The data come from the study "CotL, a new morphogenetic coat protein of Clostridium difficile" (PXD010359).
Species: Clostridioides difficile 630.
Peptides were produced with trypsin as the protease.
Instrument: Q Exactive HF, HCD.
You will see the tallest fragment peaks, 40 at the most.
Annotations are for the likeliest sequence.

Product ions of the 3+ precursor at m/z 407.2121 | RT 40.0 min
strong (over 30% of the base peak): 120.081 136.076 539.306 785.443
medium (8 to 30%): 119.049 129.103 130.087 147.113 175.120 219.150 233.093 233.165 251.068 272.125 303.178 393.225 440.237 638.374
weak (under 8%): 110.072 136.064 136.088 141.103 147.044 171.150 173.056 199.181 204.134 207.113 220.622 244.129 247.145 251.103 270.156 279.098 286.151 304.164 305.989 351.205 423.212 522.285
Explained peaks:
175.120	y1+ +R
303.178	y2+ +Q
440.237	y3+ +H
220.622	y3++
539.306	y4+ +V
270.156	y4++
638.374	y5+ +V
785.443	y6+ +F
393.225	y6++
279.098	b2+ +YD
286.151	y2-NH3+
423.212	y3-NH3+
251.103	a2+
173.056	internal-DG
219.150	internal-VF-CO
247.145	internal-VF
272.125	internal-DGV
304.164	internal-GVF
110.072	H immonium
120.081	F immonium
136.076	Y immonium
ID: YDGVFVVHQR 0.99
Modified residues: none; Formula: C56H82N16O15; Monoisotopic mass: 1218.6146 Da; Explained intensity: 72%; Protein: D-aminoacylase (CD630_31820, Q181U6); Taxon: Clostridioides difficile; Neutral mass: 1218.614 Da; Order not shown by the fragments: Y1-D2, G3-V4